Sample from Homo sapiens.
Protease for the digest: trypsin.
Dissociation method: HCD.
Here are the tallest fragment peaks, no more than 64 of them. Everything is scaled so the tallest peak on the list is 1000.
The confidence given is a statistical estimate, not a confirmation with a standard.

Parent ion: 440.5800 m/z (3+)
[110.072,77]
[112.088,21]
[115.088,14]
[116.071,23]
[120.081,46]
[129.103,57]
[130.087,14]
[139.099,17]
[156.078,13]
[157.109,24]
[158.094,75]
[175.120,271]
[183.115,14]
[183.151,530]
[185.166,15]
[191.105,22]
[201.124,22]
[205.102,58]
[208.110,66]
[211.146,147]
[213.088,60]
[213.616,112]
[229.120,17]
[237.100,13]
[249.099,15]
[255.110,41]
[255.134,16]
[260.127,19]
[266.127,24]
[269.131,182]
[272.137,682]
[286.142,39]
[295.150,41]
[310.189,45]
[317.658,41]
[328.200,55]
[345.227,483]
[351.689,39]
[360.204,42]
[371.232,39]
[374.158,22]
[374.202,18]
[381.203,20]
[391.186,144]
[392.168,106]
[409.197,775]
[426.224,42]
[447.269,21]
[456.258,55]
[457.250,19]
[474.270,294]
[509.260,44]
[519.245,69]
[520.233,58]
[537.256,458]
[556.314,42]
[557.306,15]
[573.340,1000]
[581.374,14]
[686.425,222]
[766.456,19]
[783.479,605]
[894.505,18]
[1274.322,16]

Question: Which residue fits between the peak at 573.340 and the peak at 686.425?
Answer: Taking the difference yields 113.085, in agreement with leucine or isoleucine (L/I), residue mass 113.084.

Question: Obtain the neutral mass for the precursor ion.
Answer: 1318.718 Da, where the mass equals 3 times (m/z − 1.00728).

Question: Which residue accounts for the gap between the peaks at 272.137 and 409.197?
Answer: The residue mass of histidine (H) is 137.059, which matches the gap of 137.060.

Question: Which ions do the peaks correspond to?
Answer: {"110.072": "immonium H", "112.088": "immonium R-NH3", "157.109": "y1-H2O", "158.094": "y1-NH3", "175.120": "y1", "183.151": "internal-PI-CO", "201.124": "internal-VE-CO", "205.102": "b3++", "211.146": "internal-PI", "229.120": "internal-VE", "255.110": "b2-NH3", "260.127": "b4-H2O++", "266.127": "internal-HQ", "269.131": "b4++", "272.137": "b2", "286.142": "internal-VEG", "317.658": "b5++", "328.200": "y3-NH3", "345.227": "y3", "374.202": "b6++", "381.203": "a3", "391.186": "b3-H2O", "392.168": "b3-NH3", "409.197": "b3", "447.269": "y8-H2O++", "456.258": "y4-H2O", "474.270": "y4", "509.260": "a4", "519.245": "b4-H2O", "520.233": "b4-NH3", "537.256": "b4", "556.314": "y5-NH3", "573.340": "y5", "686.425": "y6", "766.456": "y7-NH3", "783.479": "y7", "894.505": "y8-NH3"}

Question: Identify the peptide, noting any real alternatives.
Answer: RN[Deamidated]HQPIVEGLR 0.99

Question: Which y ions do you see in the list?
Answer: y1, y3, y4, y5, y6 and y7.